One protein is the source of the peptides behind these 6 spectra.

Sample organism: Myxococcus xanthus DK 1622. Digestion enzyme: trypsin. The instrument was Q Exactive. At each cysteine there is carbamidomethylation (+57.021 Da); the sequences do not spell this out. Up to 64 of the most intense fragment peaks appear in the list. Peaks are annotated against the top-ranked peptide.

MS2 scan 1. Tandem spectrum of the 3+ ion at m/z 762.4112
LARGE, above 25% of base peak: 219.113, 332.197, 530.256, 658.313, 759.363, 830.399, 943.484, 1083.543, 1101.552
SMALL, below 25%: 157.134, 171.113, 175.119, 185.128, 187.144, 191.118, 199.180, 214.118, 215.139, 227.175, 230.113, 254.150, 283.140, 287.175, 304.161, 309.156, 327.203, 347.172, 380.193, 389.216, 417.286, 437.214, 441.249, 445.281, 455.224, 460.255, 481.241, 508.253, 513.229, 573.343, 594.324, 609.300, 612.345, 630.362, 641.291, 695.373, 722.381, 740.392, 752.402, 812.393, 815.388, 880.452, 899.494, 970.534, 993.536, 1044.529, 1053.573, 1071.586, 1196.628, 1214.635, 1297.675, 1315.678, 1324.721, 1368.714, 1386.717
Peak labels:
mz,ion
157.134,AL-CO internal
171.113,LG internal
175.119,y1
185.128,AL internal
187.144,TL-CO internal
191.118,a2
199.180,LL-CO internal
215.139,TL internal
219.113,b2
227.175,LL internal
230.113,TQ internal
283.140,GAGP internal
304.161,y2
332.197,b3
417.286,a4
445.281,b4
513.229,y4-NH3
530.256,y4
573.343,b6
612.345,b7-H2O
630.362,b7
641.291,y5-NH3
658.313,y5
759.363,y6
812.393,y7-H2O
830.399,y7
899.494,b10
943.484,y8
970.534,b11
1044.529,y9
1053.573,b12-H2O
1071.586,b12
1083.543,y10-H2O
1101.552,y10
1196.628,y11-H2O
1214.635,y11
1297.675,y12-H2O
1315.678,y12
1324.721,b15-H2O
1368.714,y13-H2O
1386.717,y13
Peptide: FALLGAGPTAATLGTLATQPEER, firm

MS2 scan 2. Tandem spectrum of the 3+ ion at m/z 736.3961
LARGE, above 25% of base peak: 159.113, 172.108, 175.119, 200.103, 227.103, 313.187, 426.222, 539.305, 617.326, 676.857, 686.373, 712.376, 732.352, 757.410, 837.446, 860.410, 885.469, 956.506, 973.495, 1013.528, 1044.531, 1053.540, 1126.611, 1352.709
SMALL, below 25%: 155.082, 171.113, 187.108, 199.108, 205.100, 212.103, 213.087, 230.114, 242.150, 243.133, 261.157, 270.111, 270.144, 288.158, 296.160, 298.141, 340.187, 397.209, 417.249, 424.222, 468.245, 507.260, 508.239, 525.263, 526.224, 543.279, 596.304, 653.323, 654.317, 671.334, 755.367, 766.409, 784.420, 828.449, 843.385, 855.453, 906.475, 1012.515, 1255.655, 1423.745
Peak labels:
mz,ion
171.113,GI internal
172.108,a2
175.119,y1
199.108,PE-CO internal
200.103,b2
205.100,y4-NH3++
212.103,TAG-H2O internal
227.103,PE internal
230.114,TAG internal
242.150,AGI internal
243.133,LE internal
296.160,b3-NH3
298.141,APE internal
313.187,b3
340.187,PEL internal
397.209,PELG internal
424.222,b4-H2O
426.222,y4
468.245,PELGA internal
525.263,b5-H2O
539.305,y5
543.279,b5
596.304,b6-H2O
653.323,b7-H2O
671.334,b7
676.857,y14++
686.373,y6
712.376,y15++
757.410,y7
766.409,b8-H2O
784.420,b8
828.449,y8
837.446,b9-H2O
855.453,b9
885.469,y9
956.506,y10
1013.528,y11
1126.611,y12
1255.655,y13
1352.709,y14
1423.745,y15
Peptide: QALETAGIAPELGAGAAFLGGHR, good

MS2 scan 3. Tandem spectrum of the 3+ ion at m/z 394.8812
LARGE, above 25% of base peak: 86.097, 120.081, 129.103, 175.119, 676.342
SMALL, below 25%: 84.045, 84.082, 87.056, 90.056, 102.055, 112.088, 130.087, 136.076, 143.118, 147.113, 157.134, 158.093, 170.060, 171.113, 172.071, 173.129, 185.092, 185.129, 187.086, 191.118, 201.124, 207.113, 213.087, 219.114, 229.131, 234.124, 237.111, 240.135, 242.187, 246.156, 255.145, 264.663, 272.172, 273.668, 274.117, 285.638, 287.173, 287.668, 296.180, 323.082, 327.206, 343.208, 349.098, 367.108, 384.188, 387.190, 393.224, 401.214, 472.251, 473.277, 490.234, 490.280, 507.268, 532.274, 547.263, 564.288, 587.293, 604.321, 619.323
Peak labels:
mz,ion
84.045,Imm-E-H2O
84.082,Imm-K-NH3
86.097,Imm-L/I
87.056,Imm-N
102.055,Imm-E
112.088,Imm-R-NH3
120.081,Imm-F
158.093,y1-NH3
172.071,GN internal
175.119,y1
191.118,FA-CO internal
219.114,FA internal
229.131,y2-NH3
242.187,b2
246.156,y2
393.224,y3
507.268,y4
547.263,y5-NH3
564.288,y5
Peptide: LKETFGNFAR, firm

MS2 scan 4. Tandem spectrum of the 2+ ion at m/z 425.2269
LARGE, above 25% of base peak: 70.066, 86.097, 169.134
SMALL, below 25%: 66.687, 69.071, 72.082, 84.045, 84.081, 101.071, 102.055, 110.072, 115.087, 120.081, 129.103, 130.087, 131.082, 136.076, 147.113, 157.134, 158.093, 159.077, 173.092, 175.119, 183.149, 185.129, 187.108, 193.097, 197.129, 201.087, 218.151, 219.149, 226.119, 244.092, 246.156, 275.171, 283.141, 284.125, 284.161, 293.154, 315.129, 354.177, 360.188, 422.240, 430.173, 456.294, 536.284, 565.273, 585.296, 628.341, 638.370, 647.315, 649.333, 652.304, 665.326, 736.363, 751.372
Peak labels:
mz,ion
84.045,Imm-E-H2O
84.081,Imm-K-NH3
86.097,Imm-L/I
102.055,Imm-E
120.081,Imm-F
129.103,y1-H2O
130.087,y1-NH3
147.113,y1
157.134,a2
173.092,AE-CO internal
185.129,b2
201.087,AE internal
218.151,y2
244.092,EN internal
275.171,y3
315.129,AEN internal
422.240,y4
536.284,y5
647.315,y6-H2O
665.326,y6
736.363,y7
Peptide: IAENFGAK, firm

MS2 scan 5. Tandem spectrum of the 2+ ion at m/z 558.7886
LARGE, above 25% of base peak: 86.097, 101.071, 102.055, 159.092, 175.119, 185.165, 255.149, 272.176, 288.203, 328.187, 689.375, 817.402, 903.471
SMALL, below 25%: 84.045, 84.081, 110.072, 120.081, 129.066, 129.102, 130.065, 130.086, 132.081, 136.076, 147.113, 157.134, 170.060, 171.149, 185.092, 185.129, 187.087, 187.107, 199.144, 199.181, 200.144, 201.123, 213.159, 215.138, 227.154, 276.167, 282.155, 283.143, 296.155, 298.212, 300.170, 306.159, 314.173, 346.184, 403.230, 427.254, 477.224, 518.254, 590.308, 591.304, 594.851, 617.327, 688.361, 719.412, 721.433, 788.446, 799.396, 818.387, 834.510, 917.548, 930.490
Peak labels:
mz,ion
84.045,Imm-E-H2O
86.097,Imm-L/I
102.055,Imm-E
159.092,Imm-W
175.119,y1
272.176,a2
288.203,y2
300.170,b2
314.173,LEA internal
403.230,y3
518.254,y4
617.327,y5
688.361,y6
799.396,y7-H2O
817.402,y7
930.490,y8
Peptide: WLEAVDDLR, firm
Likely also present: VLDVVLMGNR, 2+, precursor 558.32. Ions: b2 213.159, b3 328.187, y3 346.184, b4 427.254, y4 477.224, y5 590.308, y6 689.375, y7 788.446, y8 903.471

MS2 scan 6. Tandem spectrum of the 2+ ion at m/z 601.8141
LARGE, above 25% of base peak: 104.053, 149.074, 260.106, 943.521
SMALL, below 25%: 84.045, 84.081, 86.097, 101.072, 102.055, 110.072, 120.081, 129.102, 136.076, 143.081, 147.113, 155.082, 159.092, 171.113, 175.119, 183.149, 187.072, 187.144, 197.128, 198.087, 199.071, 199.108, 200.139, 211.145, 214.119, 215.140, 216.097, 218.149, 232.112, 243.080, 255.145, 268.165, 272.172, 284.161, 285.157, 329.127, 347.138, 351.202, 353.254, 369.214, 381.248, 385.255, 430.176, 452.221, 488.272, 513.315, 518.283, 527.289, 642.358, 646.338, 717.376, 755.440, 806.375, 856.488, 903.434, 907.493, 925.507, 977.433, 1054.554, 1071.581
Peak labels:
mz,ion
84.045,Imm-E-H2O
86.097,Imm-L/I
101.072,Imm-Q
102.055,Imm-E
104.053,Imm-M
175.119,y1
183.149,LP-CO internal
187.144,TL-CO internal
197.128,TL-H2O internal
198.087,QS-H2O internal
211.145,LP internal
215.140,TL internal
216.097,QS internal
232.112,a2
243.080,b2-NH3
255.145,y2-NH3
260.106,b2
272.172,y2
329.127,b3-H2O
347.138,b3
385.255,y3
430.176,b4-H2O
513.315,y4
527.289,y9-H2O++
642.358,y5
755.440,y6
856.488,y7
925.507,y8-H2O
943.521,y8
1054.554,y9-NH3
1071.581,y9
Peptide: MQSTLEQLPR, firm

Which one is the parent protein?
Lipoprotein (MXAN_5700, Q1D0I5).

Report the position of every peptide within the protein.
QALETAGIAPELGAGAAFLGGHR (101-123), LKETFGNFAR (136-145), FALLGAGPTAATLGTLATQPEER (186-208), MQSTLEQLPR (387-396), IAENFGAK (397-404), WLEAVDDLR (509-517).

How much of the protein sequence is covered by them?
15% of the protein: 83 of 551 residues.